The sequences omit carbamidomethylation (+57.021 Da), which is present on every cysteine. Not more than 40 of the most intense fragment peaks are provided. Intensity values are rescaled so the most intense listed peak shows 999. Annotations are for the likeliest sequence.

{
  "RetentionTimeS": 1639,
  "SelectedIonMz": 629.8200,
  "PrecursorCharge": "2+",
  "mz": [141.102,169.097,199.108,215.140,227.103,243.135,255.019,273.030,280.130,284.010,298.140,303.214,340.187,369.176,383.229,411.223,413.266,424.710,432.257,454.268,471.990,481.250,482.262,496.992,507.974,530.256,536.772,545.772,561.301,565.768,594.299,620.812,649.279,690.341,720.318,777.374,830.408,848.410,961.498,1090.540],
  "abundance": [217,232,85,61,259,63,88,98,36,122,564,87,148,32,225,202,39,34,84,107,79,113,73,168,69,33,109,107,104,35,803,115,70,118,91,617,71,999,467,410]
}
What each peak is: y_2 at 303.214, y_3 at 432.257, y_4 at 561.301, y_5 at 690.341, y_6 at 777.374, y_7 at 848.410, y_7++ at 424.710, y_8 at 961.498, y_8++ at 481.250, y_9 at 1090.540, y_9++ at 545.772, y_10++ at 594.299, b_2 at 169.097, b_3 at 298.140, b_4 at 411.223, b_5 at 482.262, y_7-H2O at 830.408, y_9-H2O++ at 536.772, b_3-H2O at 280.130, a_2 at 141.102, a_4 at 383.229, a_5 at 454.268, precursor-H2O++ at 620.812, PE-CO internal at 199.108, EI-CO internal at 215.140, PE internal at 227.103, EI internal at 243.135, PEI internal at 340.187
Interpretation: APEIASEEERK, firm, 99%
Mods: none | Chemical formula: C52H87N15O21 | Mass error: +4.2 ppm | Backbone bonds with an ion: 9 of 10 | Protein's organism: Homo sapiens | Order not shown by the fragments: R10-K11

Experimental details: The biological material was derived from Homo sapiens. Precursors were fragmented using HCD.